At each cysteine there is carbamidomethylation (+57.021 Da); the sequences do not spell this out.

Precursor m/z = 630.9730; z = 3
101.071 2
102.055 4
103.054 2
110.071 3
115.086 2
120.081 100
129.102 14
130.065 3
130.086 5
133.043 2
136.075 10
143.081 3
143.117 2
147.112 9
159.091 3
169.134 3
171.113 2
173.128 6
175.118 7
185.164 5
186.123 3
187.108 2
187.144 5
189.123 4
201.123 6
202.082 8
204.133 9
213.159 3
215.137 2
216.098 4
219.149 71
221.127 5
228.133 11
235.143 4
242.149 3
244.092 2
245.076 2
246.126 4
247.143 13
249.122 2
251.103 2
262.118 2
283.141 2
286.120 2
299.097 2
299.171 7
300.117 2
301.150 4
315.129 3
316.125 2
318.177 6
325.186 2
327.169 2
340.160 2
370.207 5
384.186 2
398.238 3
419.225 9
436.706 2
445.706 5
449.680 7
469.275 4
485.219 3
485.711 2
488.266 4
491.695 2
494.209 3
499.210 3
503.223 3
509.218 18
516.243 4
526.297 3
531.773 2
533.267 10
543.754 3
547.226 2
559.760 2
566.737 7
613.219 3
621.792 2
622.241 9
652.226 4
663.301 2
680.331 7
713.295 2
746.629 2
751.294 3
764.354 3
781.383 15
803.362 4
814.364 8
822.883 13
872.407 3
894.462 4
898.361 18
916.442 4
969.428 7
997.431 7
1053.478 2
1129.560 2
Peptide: FVSNNEANVLTFNTNGK plus a sodium ion in place of a proton (+21.982 Da), site not determined (0.90)
Peak identities: 120.081 Imm-F, 129.102 y1-H2O, 130.086 y1-NH3, 147.112 y1, 185.164 internal VL-CO, 186.123 y2-H2O, 187.108 y2-NH3, 187.144 internal LT-CO, 202.082 internal SN, 204.133 y2, 213.159 internal VL, 215.137 internal LT, 216.098 internal NT, 219.149 a2, 221.127 internal TF-CO, 247.143 b2, 249.122 internal TF, 262.118 internal FN, 301.150 y3-NH3, 316.125 internal SNN, 318.177 y3, 398.238 internal ANVL, 419.225 y4, 488.266 y9-H2O^2, 516.243 y5-NH3, 533.267 y5, 663.301 y6-NH3, 680.331 y6, 713.295 b6, 764.354 y7-NH3, 781.383 y7, 814.364 y15-NH3^2, 822.883 y15^2, 872.407 y16^2, 894.462 y8, 898.361 b8, 997.431 b9

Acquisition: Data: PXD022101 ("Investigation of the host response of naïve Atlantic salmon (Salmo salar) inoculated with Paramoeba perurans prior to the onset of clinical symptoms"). Organism of origin: Salmo salar. Conditions of this sample: material: blood serum. Protease for the digest: trypsin. Instrument and fragmentation method: Q Exactive, HCD.